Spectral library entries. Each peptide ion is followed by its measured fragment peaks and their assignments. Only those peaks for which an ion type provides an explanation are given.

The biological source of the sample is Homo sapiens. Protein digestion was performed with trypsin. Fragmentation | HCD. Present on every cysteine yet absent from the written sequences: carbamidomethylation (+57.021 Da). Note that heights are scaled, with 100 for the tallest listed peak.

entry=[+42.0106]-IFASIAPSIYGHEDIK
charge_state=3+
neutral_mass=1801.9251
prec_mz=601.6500
#mass | Int. | assignment
128.107 | 72 | a1
129.102 | 40 | y1-H2O
130.086 | 32 | y1-NH3
136.075 | 100 | immonium Y
147.113 | 76 | y1
242.186 | 9 | y2-H2O
254.150 | 28 | int(ASI-H2O)
260.196 | 61 | y2
272.161 | 12 | int(ASI)
275.174 | 89 | a2
285.158 | 15 | b2-H2O
303.170 | 44 | b2
343.196 | 8 | int(ASIA)
374.208 | 15 | b3
443.227 | 26 | b4-H2O
579.792 | 42 | y10 2+
615.307 | 13 | y11 2+
698.345 | 30 | y6
861.403 | 41 | y7
1061.526 | 12 | y9
1158.578 | 64 | y10
1229.602 | 9 | y11
$$$$
Posterior probability: 99%

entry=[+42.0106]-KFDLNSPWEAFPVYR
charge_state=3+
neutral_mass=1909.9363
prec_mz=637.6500
#mass | Int. | assignment
136.075 | 61 | immonium Y
143.117 | 6 | a1
159.091 | 25 | immonium W
171.113 | 4 | b1
175.118 | 22 | y1
267.654 | 37 | y4 2+
321.156 | 7 | y2-NH3
338.181 | 4 | y2
413.179 | 4 | int(PWE)
437.253 | 7 | y3
507.242 | 4 | b8-NH3 2+
517.277 | 5 | y4-NH3
534.302 | 100 | y4
681.368 | 49 | y5
729.357 | 14 | b6-H2O
747.366 | 19 | b6
752.408 | 42 | y6
881.446 | 28 | y7
1030.496 | 8 | b8
1159.548 | 7 | b9
1230.576 | 12 | b10
$$$$
Posterior probability: 99%